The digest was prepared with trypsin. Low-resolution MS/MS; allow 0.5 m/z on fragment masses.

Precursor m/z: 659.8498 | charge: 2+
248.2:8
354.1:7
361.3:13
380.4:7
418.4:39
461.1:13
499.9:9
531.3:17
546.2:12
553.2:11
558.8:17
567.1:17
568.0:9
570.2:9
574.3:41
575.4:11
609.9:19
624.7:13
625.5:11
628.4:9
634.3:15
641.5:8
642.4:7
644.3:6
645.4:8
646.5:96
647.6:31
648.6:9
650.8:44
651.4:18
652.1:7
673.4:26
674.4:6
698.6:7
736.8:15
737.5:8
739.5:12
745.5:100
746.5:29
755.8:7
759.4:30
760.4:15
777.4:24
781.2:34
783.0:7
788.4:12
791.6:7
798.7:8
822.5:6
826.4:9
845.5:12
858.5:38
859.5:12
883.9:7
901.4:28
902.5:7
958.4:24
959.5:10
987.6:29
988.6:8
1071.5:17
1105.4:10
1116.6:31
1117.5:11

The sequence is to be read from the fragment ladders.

Precursor: m/z 659.8498; charge: 2+; neutral mass: 1317.685 Da.

y series, C-terminal residue first, counted from water plus a proton (19.018):
y2 248.2: +229.2 = a gap (could be D + N, or K/Q + T, in either order)
y3 361.3: +113.1 = L/I
y4 418.4: +57.1 = G
y5 531.3: +112.9 = L/I
y6 646.5: +115.2 = D
y7 745.5: +99.0 = V
y8 858.5: +113.0 = L/I
y9 987.6: +129.1 = E
y10 1116.6: +129.0 = E
From the last y ion up to MH+: 202.1 = a gap (could be A + M, or D + S, or T + T, in either order)

b series from the N-terminal end, starting value H+ (1.007):
b 461.1: +460.1 = a gap that this step does not resolve
b 574.3: +113.2 = L/I
b 673.4: +99.1 = V
b 788.4: +115.0 = D
b 901.4: +113.0 = L/I
b 958.4: +57.0 = G
b 1071.5: +113.1 = L/I
Step from the last b ion to MH+ less water: 229.2 = a gap (could be D + N, or K/Q + T, in either order)

These steps get as far as <gap 202.1>EELVDLGL<gap 229.2>, leaving the gaps open. L is written for L/I.

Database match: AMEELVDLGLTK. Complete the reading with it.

AM weighs 202.078, for the gap of 202.1.
TK weighs 229.143, for the gap of 229.2.
Total: 1317.685 Da calculated, 1317.685 Da from the precursor.

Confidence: 99%
Matched peaks: y2 at 248.2, y3 at 361.3, y4 at 418.4, b4 at 461.1, y5 at 531.3, a5 at 546.2, y10++ at 558.8, b5 at 574.3, b5 iso1 at 575.4, y6 at 646.5, y6 iso1 at 647.6, prec-H2O++ at 650.8, b6 at 673.4, b6 iso1 at 674.4, y7 at 745.5, y7 iso1 at 746.5, b7 at 788.4, y8 at 858.5, y8 iso1 at 859.5, b8 at 901.4, b8 iso1 at 902.5, b9 at 958.4, b9 iso1 at 959.5, y9 at 987.6, y9 iso1 at 988.6, b10 at 1071.5, y10 at 1116.6, y10 iso1 at 1117.5